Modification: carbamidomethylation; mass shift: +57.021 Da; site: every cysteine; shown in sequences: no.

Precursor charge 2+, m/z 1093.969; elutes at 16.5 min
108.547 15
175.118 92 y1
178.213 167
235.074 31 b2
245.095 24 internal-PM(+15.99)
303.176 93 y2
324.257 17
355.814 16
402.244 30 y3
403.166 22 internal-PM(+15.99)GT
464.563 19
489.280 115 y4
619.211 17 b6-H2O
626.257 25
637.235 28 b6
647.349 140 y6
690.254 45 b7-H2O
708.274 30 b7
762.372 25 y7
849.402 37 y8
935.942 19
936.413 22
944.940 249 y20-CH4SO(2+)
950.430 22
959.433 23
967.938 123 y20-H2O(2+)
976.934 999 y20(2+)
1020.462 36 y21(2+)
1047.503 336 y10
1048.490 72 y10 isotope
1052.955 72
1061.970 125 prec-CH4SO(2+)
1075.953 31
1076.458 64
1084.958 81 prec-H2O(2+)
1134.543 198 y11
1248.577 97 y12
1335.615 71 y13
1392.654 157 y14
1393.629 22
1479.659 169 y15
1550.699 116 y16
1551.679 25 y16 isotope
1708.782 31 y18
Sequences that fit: {"M(+15.99)SPM(+15.99)GTASGSNSPTSDSASVQR": "99%"}
Modified residues: oxidation on M1 and oxidation on M4; Chemical formula: C83H139N27O38S2; Explained intensity: 87%; Backbone bonds with an ion: 17 of 21; Precursor neutral mass: 2185.923 Da; Order taken from the database: P3-M4, G5-T6, P13-T14, S17-A18

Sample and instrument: The sample: run type: standard; material: synthetic tryptic peptide pool. Fragmentation: HCD; instrument: Orbitrap Fusion ETD. Sample: chemically synthesised peptides.